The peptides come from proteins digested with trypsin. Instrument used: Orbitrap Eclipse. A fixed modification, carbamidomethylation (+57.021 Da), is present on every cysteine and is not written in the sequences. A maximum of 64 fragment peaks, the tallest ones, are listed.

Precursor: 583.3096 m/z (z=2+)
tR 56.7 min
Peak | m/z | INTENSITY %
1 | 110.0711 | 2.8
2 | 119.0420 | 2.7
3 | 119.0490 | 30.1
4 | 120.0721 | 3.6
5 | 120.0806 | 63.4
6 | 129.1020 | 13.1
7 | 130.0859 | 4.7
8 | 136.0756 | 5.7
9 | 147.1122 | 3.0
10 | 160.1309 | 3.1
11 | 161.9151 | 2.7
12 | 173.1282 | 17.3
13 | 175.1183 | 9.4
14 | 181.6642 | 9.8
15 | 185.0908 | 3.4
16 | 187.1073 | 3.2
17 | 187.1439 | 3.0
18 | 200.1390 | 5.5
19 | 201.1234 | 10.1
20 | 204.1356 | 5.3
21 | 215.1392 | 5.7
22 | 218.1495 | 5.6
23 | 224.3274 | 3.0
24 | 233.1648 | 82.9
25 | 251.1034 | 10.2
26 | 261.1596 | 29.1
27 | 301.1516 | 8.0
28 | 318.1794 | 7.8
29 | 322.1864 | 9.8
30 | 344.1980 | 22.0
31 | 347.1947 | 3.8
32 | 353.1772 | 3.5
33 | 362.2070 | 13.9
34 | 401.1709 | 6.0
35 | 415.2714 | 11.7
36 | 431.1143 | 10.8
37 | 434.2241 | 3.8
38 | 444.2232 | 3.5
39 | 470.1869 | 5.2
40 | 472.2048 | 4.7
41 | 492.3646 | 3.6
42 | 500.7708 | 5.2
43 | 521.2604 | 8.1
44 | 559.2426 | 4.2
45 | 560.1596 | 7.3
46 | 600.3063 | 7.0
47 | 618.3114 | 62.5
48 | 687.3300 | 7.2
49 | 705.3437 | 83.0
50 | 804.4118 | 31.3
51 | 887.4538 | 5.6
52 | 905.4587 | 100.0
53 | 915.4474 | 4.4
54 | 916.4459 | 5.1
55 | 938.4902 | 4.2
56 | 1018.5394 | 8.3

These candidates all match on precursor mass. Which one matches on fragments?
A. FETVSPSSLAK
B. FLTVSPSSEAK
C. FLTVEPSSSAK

B

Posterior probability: 99%
Peak annotations:
147.1122	y1
218.1495	y2
347.1947	y3
434.2241	y4
521.2604	y5
618.3114	y6
705.3437	y7
353.1772	y7^2
804.4118	y8
905.4587	y9
1018.5394	y10
261.1596	b2
362.2070	b3
129.1020	y1-H2O
130.0859	y1-NH3
200.1390	y2-H2O
201.1234	y2-NH3
600.3063	y6-H2O
687.3300	y7-H2O
887.4538	y9-H2O
444.2232	y9-H2O^2
500.7708	y10-H2O^2
344.1980	b3-H2O
233.1648	a2
185.0908	int SP
187.1073	int VS
187.1439	int LT-CO
215.1392	int LT
472.2048	int PSSEA
120.0806	immonium F